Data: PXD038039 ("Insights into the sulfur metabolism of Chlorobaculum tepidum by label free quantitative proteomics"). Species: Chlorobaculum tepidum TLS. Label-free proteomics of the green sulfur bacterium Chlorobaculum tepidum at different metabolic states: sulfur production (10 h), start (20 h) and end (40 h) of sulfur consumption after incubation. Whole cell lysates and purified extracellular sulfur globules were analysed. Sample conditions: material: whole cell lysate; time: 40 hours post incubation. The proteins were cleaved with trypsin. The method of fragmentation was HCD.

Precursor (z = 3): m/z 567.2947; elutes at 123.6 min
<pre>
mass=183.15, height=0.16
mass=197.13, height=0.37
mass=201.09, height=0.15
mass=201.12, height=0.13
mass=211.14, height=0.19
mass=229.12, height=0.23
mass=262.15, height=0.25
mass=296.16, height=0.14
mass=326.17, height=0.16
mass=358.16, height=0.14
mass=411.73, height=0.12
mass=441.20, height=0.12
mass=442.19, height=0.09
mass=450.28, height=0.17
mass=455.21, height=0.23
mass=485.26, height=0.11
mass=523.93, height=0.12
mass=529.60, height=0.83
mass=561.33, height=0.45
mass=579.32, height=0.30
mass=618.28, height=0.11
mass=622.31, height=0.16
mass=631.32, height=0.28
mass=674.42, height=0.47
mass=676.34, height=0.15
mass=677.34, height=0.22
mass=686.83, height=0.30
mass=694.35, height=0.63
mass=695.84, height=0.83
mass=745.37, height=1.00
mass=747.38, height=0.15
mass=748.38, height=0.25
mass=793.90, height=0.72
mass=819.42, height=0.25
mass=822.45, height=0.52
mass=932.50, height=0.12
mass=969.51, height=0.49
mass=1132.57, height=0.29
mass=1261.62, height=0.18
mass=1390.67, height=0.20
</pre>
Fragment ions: 183.15 [a2]; 197.13 [internal PV]; 201.12 [internal VE-CO]; 211.14 [b2]; 229.12 [internal VE]; 326.17 [internal PVE]; 358.16 [internal VEE]; 411.73 [y6(2+)]; 450.28 [y3]; 455.21 [internal PVEE]; 485.26 [y7(2+)]; 529.60 [y12(3+)]; 579.32 [y4]; 618.28 [internal PVEEY]; 622.31 [y9-H2O(2+)]; 631.32 [y9(2+)]; 676.34 [y5-H2O]; 686.83 [y10-H2O(2+)]; 694.35 [y5]; 695.84 [y10(2+)]; 745.37 [y11(2+)]; 793.90 [y12(2+)]; 822.45 [y6]; 969.51 [y7]; 1132.57 [y8]; 1261.62 [y9]; 1390.67 [y10]
Sequences that fit:
  LPVEEYFKDEFKR | 99%
Modifications: none; Backbone bonds with an ion: 10 of 12; Protein: Small ribosomal subunit protein uS9 (rpsI, Q8KBK5); Residues: 32-44; Neutral mass: 1698.862 Da; Residues the ladder does not order: F11-R13